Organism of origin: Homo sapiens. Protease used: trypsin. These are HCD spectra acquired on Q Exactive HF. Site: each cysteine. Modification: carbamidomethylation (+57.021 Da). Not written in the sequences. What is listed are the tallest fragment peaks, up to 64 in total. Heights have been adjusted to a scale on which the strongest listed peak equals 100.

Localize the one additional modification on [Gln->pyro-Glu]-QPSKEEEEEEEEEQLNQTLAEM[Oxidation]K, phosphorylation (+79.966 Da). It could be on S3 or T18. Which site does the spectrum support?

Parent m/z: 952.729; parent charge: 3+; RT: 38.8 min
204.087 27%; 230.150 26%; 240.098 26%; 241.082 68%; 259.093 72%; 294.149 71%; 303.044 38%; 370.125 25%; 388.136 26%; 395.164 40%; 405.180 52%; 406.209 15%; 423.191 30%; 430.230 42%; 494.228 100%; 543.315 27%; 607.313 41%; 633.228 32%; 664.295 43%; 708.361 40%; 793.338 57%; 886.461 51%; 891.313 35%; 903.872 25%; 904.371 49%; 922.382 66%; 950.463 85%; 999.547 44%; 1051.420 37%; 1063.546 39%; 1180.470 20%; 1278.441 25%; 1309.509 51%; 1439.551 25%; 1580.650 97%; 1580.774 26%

The modified residue is S3: [Gln->pyro-Glu]-QPS[Phospho]KEEEEEEEEEQLNQTLAEM[Oxidation]K. Ion evidence (y6 at 708.361, y8 at 950.463 and y9 at 1063.546) fits S3, not T18.

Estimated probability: 0.99
Assignments: 230.150 y2-CH4SO, 241.082 int(EE-H2O), 259.093 int(EE), 294.149 y2, 370.125 int(EEE-H2O), 388.136 int(EEE), 405.180 y3-H2O, 406.209 b4-H3PO4, 423.191 y3, 430.230 y4-CH4SO, 494.228 y4, 543.315 y5-CH4SO, 607.313 y5, 633.228 b5, 664.295 b6-H3PO4, 708.361 y6, 793.338 b7-H3PO4, 886.461 y8-CH4SO, 891.313 b7, 922.382 b8-H3PO4, 950.463 y8, 999.547 y9-CH4SO, 1051.420 b9-H3PO4, 1063.546 y9, 1180.470 b10-H3PO4, 1278.441 b10, 1309.509 b11-H3PO4